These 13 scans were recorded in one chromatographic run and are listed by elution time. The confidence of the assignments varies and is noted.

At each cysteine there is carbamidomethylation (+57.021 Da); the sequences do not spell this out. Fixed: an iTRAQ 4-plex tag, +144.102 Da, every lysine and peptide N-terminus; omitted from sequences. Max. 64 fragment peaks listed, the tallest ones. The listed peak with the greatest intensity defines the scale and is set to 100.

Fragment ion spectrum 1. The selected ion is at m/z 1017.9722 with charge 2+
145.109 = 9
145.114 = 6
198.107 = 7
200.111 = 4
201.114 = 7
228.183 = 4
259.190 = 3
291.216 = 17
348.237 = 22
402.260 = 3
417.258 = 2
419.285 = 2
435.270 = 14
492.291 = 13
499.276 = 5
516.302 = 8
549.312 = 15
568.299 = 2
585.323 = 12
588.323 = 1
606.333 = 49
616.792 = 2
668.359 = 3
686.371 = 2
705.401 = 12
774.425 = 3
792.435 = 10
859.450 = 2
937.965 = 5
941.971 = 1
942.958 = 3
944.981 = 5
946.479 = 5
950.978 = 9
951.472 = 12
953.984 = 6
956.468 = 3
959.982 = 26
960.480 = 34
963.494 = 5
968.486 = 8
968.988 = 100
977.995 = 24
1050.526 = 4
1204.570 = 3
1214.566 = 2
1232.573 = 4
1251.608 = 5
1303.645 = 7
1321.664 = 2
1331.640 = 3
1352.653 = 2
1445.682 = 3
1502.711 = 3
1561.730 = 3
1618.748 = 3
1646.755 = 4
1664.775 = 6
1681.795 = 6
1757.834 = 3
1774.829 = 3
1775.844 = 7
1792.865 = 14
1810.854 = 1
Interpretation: RTNS(+79.97)TGGSSGNSVGGGSGK
Estimated confidence: fairly confident
Ions assigned: whole tag 145.109, y1 291.216, y2 348.237, b2 402.260, y3-H2O 417.258, y3 435.270, y4 492.291, b3-NH3 499.276, b3 516.302, y5 549.312, b4-H3PO4 585.323, y6-H2O 588.323, y6 606.333, b12-H3PO4²⁺ 616.792, b5-H3PO4 686.371, y7 705.401, y8-H2O 774.425, y8 792.435, y10-NH3 946.479, y10 963.494, p-H3PO4²⁺ 968.988, y11 1050.526, b12-H3PO4 1232.573, y14 1251.608, b13-H3PO4 1331.640, y15 1352.653, b15-H3PO4 1445.682, b16-H3PO4 1502.711, b18-H3PO4 1646.755

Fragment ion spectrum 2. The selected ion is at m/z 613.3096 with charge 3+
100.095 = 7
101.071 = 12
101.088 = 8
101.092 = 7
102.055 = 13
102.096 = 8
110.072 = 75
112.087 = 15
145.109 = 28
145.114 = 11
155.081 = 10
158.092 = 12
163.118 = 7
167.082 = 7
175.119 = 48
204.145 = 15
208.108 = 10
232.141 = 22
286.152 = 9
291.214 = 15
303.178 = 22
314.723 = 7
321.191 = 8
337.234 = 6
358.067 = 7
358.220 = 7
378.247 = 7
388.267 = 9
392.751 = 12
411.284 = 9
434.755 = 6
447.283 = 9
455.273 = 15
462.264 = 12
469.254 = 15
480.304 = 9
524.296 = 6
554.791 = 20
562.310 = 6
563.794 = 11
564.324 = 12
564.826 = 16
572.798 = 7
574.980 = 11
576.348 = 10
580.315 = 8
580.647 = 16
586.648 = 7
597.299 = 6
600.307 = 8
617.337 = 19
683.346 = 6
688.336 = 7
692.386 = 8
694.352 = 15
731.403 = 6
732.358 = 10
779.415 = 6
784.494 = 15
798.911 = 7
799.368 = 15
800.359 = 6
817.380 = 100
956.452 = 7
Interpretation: KGS(+79.97)LQHSDQSVQR
Estimated confidence: fairly confident
Ions assigned: imm(Q) 101.071, imm(H) 110.072, imm(R-NH3) 112.087, whole tag 145.109, y1-NH3 158.092, y1 175.119, y2-NH3 286.152, y2 303.178, b5-H3PO4²⁺ 392.751, b8-H3PO4²⁺ 562.310, p-H3PO4³⁺ 580.647, y5-NH3 600.307, y5 617.337, y6 732.358, b5-H3PO4 784.494, y8 956.452

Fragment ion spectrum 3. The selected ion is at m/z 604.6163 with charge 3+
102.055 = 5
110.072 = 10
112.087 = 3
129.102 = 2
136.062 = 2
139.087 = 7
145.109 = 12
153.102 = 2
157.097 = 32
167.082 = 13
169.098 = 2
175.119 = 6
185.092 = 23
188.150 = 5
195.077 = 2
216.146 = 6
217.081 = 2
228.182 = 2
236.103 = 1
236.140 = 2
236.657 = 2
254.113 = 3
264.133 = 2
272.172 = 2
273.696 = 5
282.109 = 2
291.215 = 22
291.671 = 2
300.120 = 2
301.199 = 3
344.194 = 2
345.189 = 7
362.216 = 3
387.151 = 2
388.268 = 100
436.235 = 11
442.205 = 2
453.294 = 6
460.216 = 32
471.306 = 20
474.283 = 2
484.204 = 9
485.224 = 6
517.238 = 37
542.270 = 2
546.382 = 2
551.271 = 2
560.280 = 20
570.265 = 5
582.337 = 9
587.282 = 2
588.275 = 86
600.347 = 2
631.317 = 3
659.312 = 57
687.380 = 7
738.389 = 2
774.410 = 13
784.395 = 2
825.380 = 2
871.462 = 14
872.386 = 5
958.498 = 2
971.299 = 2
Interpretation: AEDGAAPSPSSET(+79.97)PK
Estimated confidence: confident
Ions assigned: imm(E) 102.055, whole tag 145.109, int. PS-CO 157.097, int. PS-H2O 167.082, int. AP 169.098, int. PS 185.092, a1 188.150, b1 216.146, int. SE 217.081, y1 291.215, y5-H3PO4²⁺ 344.194, b2 345.189, y2 388.268, y7-H3PO4²⁺ 436.235, b3-H2O 442.205, b3 460.216, y3-H3PO4 471.306, y7²⁺ 485.224, b4 517.238, y3-H2O 551.271, a5 560.280, b5-H2O 570.265, b5 588.275, y4-H3PO4 600.347, a6 631.317, b6 659.312, y5-H3PO4 687.380, y6-H3PO4 774.410, b8-H2O 825.380, y7-H3PO4 871.462, y6 872.386, y8-H3PO4 958.498

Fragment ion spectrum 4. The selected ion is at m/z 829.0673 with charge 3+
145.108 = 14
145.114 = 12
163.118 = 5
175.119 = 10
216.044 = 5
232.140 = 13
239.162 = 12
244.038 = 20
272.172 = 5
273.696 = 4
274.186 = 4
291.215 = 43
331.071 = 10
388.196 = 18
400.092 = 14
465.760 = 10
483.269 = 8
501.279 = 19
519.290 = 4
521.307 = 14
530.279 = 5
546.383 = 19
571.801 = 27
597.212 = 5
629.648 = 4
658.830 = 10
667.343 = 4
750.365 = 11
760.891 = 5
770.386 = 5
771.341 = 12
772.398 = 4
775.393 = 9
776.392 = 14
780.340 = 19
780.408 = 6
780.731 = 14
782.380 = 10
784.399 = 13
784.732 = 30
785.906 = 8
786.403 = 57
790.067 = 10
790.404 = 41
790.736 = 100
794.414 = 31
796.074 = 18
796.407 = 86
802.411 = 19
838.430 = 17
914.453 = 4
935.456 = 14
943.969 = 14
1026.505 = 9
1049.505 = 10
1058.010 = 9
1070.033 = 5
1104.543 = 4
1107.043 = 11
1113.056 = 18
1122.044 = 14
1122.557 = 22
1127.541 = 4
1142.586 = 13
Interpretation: SSS(+79.97)LPSDRGPPARDSTETEK
Estimated confidence: tentative
Competing matches: SS(+79.97)SLPSDRGPPARDSTETEK - doubtful; SSSLPS(+79.97)DRGPPARDSTETEK - doubtful
The doubt is over which residue is modified.
Ions assigned for the first candidate: whole tag 145.108, b1 232.140, y1-NH3 274.186, y1 291.215, b3-H3PO4 388.196, b4-H3PO4 501.279, y3 521.307, y17³⁺ 667.343, b14-H3PO4²⁺ 775.393, y13-NH3²⁺ 785.906, y13²⁺ 794.414, p-H3PO4³⁺ 796.407, y6 838.430, y7-H2O 935.456, y16²⁺ 943.969, y19²⁺ 1127.541

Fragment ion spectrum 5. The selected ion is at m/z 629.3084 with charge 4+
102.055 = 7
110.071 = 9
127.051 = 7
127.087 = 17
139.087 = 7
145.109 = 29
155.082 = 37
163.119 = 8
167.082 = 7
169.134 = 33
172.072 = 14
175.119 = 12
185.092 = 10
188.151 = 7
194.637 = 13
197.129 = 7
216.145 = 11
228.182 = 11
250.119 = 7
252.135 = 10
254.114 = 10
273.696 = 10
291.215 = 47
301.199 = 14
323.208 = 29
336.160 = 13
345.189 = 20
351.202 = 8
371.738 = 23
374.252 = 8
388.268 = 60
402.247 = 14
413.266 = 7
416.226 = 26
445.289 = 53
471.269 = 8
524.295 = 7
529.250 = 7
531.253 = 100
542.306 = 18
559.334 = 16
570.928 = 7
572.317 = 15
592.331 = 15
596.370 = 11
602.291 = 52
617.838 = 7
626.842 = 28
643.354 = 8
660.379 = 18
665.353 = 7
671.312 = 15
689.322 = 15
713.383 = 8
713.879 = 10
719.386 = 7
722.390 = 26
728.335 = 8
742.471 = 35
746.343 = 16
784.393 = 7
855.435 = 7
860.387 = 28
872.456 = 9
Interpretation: AEADASGNLTKES(+79.97)PDTNGPK
Estimated confidence: fairly confident
Competing matches: AEADASGNLT(+79.97)KESPDTNGPK - doubtful
The doubt is over which residue is modified.
Ions assigned for the first candidate: imm(E) 102.055, int. GP-CO 127.087, whole tag 145.109, int. GP 155.082, int. GN 172.072, a1 188.151, y2²⁺ 194.637, b1 216.145, y1 291.215, b2 345.189, int. TK 374.252, y2 388.268, int. KE 402.247, b3 416.226, y3 445.289, b4 531.253, y4-NH3 542.306, y4 559.334, b5 602.291, y5-NH3 643.354, y5 660.379, b11-NH3²⁺ 665.353, b6-H2O 671.312, b6 689.322, y11-H3PO4²⁺ 722.390, b7-H2O 728.335, b7 746.343, y7-NH3 855.435, b8 860.387, y7 872.456

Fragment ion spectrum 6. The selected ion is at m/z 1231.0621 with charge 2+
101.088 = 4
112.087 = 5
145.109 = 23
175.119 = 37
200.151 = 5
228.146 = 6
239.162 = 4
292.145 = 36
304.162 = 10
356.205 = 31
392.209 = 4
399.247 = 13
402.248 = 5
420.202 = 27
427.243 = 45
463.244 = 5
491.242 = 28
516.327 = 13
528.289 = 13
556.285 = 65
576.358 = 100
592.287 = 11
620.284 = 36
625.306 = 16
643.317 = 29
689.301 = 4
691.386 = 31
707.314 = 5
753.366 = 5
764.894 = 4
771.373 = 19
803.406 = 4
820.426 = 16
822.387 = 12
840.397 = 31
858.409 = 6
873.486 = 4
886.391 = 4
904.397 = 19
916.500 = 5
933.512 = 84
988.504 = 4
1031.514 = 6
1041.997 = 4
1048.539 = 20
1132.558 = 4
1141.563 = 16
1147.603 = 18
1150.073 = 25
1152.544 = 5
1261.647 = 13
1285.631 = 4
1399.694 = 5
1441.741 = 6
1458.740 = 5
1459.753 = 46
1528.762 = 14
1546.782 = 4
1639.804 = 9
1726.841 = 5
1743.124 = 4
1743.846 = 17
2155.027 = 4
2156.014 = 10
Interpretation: M(+15.99)QAESQS(+79.97)PTNVDLEDKER
Estimated confidence: confident
Ions assigned: imm(R-NH3) 112.087, whole tag 145.109, y1 175.119, b1 292.145, y2 304.162, b2-CH4SO 356.205, a2 392.209, int. KE 402.248, b2 420.202, b3-CH4SO 427.243, a3 463.244, b3 491.242, b4-CH4SO 556.285, y3 576.358, a4 592.287, b4 620.284, b5-CH4SO 643.317, b5-H2O 689.301, y4 691.386, b5 707.314, y12-H3PO4²⁺ 764.894, b6-CH4SO 771.373, y5-NH3 803.406, y5 820.426, b7-H3PO4 904.397, y6 933.512, y7-NH3 1031.514, y7 1048.539, y8 1147.603, y9 1261.647, y11-H2O 1441.741, y11 1459.753, y12-H3PO4 1528.762

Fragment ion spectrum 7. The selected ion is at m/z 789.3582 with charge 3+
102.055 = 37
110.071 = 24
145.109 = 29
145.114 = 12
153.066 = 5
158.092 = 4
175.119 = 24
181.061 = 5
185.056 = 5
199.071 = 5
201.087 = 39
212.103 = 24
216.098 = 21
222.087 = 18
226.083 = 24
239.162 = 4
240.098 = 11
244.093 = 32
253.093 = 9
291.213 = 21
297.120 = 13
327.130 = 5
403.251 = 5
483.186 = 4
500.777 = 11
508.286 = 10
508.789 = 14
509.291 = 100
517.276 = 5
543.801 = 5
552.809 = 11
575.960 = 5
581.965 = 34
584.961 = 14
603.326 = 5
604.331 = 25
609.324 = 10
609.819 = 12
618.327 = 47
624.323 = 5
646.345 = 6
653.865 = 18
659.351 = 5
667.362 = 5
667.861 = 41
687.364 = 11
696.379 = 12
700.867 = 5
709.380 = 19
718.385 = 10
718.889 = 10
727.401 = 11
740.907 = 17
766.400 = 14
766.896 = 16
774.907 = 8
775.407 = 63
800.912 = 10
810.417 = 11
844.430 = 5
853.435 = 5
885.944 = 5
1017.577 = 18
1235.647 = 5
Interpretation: MTRKPDSMVTNSS(+79.97)TENEA
Estimated confidence: tentative
Competing matches: MTRKPDSMVTNS(+79.97)STENEA - doubtful; MTRKPDSMVT(+79.97)NSSTENEA - doubtful; MTRKPDSMVTNSST(+79.97)ENEA - doubtful
The doubt is over which residue is modified.
Ions assigned for the first candidate: imm(E) 102.055, whole tag 145.109, y2-H2O 201.087, int. TN 216.098, int. EN-H2O 226.083, int. EN 244.093, b4²⁺ 403.251, b6-NH3²⁺ 500.777, b6²⁺ 509.291, b7-H2O²⁺ 543.801, b7²⁺ 552.809, b8-H2O²⁺ 609.324, b8-NH3²⁺ 609.819, b8²⁺ 618.327, b9-NH3²⁺ 659.351, b9²⁺ 667.861, b10-H2O²⁺ 709.380, b10²⁺ 718.385, b10²⁺ isotope 718.889, b11-H2O²⁺ 766.400, b11-NH3²⁺ 766.896, b11²⁺ 775.407, b12-NH3²⁺ 810.417, b13-H3PO4²⁺ 853.435, b6 1017.577, b8 1235.647

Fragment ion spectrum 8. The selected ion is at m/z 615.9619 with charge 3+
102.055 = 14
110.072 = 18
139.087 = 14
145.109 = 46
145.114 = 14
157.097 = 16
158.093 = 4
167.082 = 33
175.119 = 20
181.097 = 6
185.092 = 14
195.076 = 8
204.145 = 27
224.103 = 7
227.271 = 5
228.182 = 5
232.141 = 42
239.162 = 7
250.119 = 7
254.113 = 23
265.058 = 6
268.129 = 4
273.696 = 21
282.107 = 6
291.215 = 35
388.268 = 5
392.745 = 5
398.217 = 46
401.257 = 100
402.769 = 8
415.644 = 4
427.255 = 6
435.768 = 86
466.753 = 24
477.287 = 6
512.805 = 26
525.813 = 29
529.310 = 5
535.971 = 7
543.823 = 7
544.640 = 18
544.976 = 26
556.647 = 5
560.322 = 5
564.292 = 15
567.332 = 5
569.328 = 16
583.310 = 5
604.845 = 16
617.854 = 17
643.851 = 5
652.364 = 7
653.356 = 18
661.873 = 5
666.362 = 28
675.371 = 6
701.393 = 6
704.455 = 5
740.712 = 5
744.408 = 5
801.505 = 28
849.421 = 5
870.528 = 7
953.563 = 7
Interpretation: SPS(+79.97)PSPTS(+79.97)PGSLRK
Estimated confidence: tentative
Competing matches: SPS(+79.97)PS(+79.97)PTSPGSLRK - doubtful; SPSPS(+79.97)PTS(+79.97)PGSLRK - doubtful
The doubt is over which residue is modified.
Ions assigned for the first candidate: whole tag 145.109, a1 204.145, b1 232.141, y1 291.215, y6-NH3²⁺ 392.745, b3-H3PO4 398.217, y6²⁺ 401.257, y7-H3PO4²⁺ 435.768, p-H3PO4³⁺ 583.310, y5 704.455, y6 801.505, y7-H3PO4 870.528

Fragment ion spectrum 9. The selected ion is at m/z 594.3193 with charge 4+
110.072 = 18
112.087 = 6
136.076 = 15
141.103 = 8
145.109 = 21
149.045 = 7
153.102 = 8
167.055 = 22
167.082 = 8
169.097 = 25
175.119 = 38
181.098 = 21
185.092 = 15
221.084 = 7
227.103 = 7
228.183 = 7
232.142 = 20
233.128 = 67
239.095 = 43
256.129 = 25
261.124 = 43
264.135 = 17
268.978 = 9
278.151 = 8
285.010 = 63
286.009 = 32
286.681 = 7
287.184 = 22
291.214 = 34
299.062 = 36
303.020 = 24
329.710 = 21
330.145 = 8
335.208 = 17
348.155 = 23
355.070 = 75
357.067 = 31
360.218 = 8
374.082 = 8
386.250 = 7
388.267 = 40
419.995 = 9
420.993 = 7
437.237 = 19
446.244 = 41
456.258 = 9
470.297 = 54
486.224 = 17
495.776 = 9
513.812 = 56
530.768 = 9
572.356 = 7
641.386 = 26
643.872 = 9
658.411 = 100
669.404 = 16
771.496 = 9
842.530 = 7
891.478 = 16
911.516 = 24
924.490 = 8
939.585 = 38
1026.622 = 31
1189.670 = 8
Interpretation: KSS(+79.97)SSSGVPYSPAIPNKR
Estimated confidence: tentative
Competing matches: KS(+79.97)SSSSGVPYSPAIPNKR - doubtful
The doubt is over which residue is modified.
Ions assigned for the first candidate: imm(R-NH3) 112.087, imm(Y) 136.076, whole tag 145.109, y1 175.119, int. SPA 256.129, b3-H3PO4²⁺ 287.184, y4²⁺ 329.710, int. PYS-H2O 330.145, int. PYS 348.155, y5²⁺ 386.250, b7-H3PO4²⁺ 446.244, y7²⁺ 470.297, b7-H2O²⁺ 486.224, b8-H3PO4²⁺ 495.776, y8²⁺ 513.812, y4-NH3 641.386, y10²⁺ 643.872, y4 658.411, y5 771.496, y6 842.530, b7-H3PO4 891.478, y7 939.585, y8 1026.622, y9 1189.670

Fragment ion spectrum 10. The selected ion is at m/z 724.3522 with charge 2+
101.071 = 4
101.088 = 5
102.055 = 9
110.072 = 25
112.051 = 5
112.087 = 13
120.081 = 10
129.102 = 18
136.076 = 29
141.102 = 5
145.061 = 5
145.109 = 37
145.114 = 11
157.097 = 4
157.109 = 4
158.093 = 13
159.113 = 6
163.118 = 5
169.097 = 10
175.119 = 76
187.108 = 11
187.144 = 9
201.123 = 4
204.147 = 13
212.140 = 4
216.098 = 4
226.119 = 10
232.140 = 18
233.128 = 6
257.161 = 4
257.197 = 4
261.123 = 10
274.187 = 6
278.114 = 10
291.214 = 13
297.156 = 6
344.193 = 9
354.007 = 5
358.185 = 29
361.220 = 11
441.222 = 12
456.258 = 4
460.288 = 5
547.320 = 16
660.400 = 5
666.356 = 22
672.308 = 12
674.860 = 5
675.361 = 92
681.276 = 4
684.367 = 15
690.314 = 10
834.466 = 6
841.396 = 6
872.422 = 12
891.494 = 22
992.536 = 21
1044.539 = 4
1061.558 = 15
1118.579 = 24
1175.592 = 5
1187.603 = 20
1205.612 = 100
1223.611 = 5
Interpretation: SGS(+79.97)TGSSLSVSVR
Estimated confidence: confident
Ions assigned: imm(R-NH3) 112.087, int. GS 145.061, whole tag 145.109, y1-H2O 157.109, y1-NH3 158.093, int. SV-CO 159.113, int. SV-H2O 169.097, y1 175.119, int. SV 187.108, int. SL 201.123, a1 204.147, b1 232.140, y2-NH3 257.161, y2 274.187, y3-NH3 344.193, b3-H3PO4 358.185, y3 361.220, y4 460.288, y5 547.320, y6 660.400, p-H3PO4²⁺ 675.361, b7-H3PO4 690.314, y8 834.466, y9 891.494, y10 992.536, y11-H3PO4 1061.558, y12-H3PO4 1118.579, b12-H3PO4 1175.592

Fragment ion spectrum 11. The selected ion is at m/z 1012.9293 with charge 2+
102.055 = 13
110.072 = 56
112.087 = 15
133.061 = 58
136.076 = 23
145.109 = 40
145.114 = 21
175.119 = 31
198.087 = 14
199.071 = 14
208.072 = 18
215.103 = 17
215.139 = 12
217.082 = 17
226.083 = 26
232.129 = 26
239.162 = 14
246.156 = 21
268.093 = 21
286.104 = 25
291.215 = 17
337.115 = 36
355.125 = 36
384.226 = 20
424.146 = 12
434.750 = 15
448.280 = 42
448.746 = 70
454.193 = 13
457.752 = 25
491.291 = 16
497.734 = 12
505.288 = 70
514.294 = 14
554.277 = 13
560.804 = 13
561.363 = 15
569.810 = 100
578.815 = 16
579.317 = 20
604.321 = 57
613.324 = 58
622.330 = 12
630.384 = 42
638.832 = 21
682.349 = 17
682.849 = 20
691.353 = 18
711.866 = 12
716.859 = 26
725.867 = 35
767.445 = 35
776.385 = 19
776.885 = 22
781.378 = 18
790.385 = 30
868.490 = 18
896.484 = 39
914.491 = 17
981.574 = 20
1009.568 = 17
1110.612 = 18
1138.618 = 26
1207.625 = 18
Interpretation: FRIS(+79.97)HELESSSS(+79.97)EVN
Estimated confidence: tentative
Competing matches: FRIS(+79.97)HELESSS(+79.97)SEVN - doubtful; FRIS(+79.97)HELESS(+79.97)SSEVN - doubtful
The doubt is over which residue is modified.
Ions assigned for the first candidate: imm(E) 102.055, imm(H) 110.072, imm(R-NH3) 112.087, y1 133.061, whole tag 145.109, y2-NH3 215.103, y2 232.129, b2 448.280, b7-H3PO4²⁺ 505.288, b7²⁺ 554.277, b3 561.363, b8-H3PO4²⁺ 569.810, b9-H3PO4²⁺ 613.324, b4-H3PO4 630.384, b5-H3PO4 767.445, b6-H3PO4 896.484, b7-H3PO4 1009.568, b8-H3PO4 1138.618

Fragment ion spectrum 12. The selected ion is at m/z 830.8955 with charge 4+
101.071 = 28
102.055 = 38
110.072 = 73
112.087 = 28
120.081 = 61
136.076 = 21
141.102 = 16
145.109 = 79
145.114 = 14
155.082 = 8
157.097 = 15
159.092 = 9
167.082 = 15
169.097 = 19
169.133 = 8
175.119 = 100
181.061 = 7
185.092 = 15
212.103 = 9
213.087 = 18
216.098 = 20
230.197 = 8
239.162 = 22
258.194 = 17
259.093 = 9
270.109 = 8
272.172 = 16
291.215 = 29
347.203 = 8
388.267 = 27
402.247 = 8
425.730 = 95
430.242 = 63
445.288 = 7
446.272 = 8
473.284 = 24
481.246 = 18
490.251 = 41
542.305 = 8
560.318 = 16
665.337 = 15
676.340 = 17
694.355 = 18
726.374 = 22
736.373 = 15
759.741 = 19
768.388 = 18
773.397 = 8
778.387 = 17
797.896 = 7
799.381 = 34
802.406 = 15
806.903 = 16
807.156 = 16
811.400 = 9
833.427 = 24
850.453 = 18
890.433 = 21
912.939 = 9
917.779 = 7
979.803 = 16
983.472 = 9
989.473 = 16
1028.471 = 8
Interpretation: LSQSSQDSS(+79.97)PVRNLPSFGTEEPAYSTRR
Estimated confidence: leaning
Competing matches: LSQSSQDS(+79.97)SPVRNLPSFGTEEPAYSTRR - doubtful
The doubt is over which residue is modified.
Ions assigned for the first candidate: imm(Q) 101.071, imm(E) 102.055, imm(R-NH3) 112.087, imm(F) 120.081, imm(Y) 136.076, int. PA-CO 141.102, whole tag 145.109, int. PS-CO 157.097, int. PS-H2O 167.082, int. PA 169.097, y1 175.119, int. PS 185.092, int. SQ 216.098, a1 230.197, b1 258.194, int. EE 259.093, y7²⁺ 425.730, a3 445.288, b3 473.284, y8-H2O²⁺ 481.246, y8²⁺ 490.251, b4-H2O 542.305, b4 560.318, y5-NH3 665.337, int. PAYSTR 676.340, y19³⁺ 726.374, y6-NH3 736.373, y14²⁺ 799.381, y7-NH3 833.427, y7 850.453, b7 890.433, y16²⁺ 912.939

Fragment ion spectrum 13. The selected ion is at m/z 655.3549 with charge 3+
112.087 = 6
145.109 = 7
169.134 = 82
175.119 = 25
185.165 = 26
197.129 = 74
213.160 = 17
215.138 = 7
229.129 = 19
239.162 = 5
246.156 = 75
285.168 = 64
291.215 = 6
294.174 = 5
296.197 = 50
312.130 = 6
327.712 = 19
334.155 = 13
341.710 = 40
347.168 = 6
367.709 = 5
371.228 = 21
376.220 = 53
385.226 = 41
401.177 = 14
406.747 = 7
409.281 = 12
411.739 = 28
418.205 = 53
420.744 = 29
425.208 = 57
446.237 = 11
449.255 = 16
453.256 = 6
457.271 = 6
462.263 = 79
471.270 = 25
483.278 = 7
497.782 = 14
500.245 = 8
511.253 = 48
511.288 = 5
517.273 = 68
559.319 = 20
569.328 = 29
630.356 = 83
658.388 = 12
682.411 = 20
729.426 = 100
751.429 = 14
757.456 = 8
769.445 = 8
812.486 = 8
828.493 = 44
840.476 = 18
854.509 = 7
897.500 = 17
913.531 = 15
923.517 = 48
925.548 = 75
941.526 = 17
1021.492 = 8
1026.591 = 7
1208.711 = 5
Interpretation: QRAS(+79.97)LSATPVVLVGDRA
Estimated confidence: confident
Ions assigned: imm(R-NH3) 112.087, whole tag 145.109, int. PV-CO 169.134, int. VL-CO 185.165, int. PV 197.129, int. VL 213.160, b2²⁺ 215.138, y2-NH3 229.129, y2 246.156, b4-H3PO4²⁺ 285.168, int. PVV 296.197, b4²⁺ 334.155, b5-H3PO4²⁺ 341.710, b6-H3PO4²⁺ 385.226, y4-NH3 401.177, int. PVVL 409.281, y4 418.205, b7-H3PO4²⁺ 420.744, b6-H2O²⁺ 425.208, b8-H3PO4²⁺ 471.270, b3-NH3 483.278, y5-NH3 500.245, b8-H2O²⁺ 511.253, y5 517.273, b4-H3PO4 569.328, y6 630.356, b5-H3PO4 682.411, y7 729.426, b6-H3PO4 769.445, y8 828.493, b7-H3PO4 840.476, y9 925.548, b8-H3PO4 941.526, b8-H2O 1021.492, y10 1026.591

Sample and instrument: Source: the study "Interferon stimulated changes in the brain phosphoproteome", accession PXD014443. Organism: Mus musculus. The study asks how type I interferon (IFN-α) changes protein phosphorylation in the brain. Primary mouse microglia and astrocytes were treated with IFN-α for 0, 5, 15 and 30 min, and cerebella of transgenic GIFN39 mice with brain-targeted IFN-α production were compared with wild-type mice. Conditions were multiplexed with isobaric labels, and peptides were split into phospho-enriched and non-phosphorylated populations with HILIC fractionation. Conditions of this sample: material: primary astrocytes; extract: singly phosphorylated peptides; fraction: 2. The peptides come from proteins digested with trypsin. The spectra were recorded on Q Exactive.